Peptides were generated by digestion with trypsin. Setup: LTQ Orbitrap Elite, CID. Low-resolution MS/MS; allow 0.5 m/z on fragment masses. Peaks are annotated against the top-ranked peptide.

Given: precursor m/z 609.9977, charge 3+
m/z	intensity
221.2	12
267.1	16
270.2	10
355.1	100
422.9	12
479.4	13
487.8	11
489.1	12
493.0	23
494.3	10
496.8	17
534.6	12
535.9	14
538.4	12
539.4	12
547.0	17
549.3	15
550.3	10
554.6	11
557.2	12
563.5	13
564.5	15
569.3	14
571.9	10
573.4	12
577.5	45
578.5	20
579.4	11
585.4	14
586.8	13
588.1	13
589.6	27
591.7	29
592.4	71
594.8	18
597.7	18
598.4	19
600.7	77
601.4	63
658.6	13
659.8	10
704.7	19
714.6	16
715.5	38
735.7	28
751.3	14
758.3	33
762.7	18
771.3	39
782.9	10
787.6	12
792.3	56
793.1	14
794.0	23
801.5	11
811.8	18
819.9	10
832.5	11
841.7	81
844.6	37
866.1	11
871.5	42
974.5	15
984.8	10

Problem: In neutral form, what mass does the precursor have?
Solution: That works out to 1826.971 Da: (m/z − 1.00728) × 3.

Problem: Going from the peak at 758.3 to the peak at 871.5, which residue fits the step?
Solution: Gap 113.2: leucine or isoleucine (L/I), residue mass 113.1.

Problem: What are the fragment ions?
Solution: y5 601.4, y6 715.5, y7 844.6, y7^2 422.9, y8^2 479.4, y9^2 535.9, y13^2 714.6, y14^2 771.3, b8 758.3, b9 871.5, b10^2 493.0, b14^2 735.7, b15^2 792.3, b16^2 841.7, b3-H2O 270.2, b16-H2O^2 832.5

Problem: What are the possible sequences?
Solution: TSVIGNADIIENNQLVK
Estimated confidence: 99%

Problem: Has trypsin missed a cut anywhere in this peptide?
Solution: None were missed.

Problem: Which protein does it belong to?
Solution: Membrane protein (SAMEA1710456_00408, A0AAX3GVM7), residues 154 to 170; it is shared, with other genes numbering 4.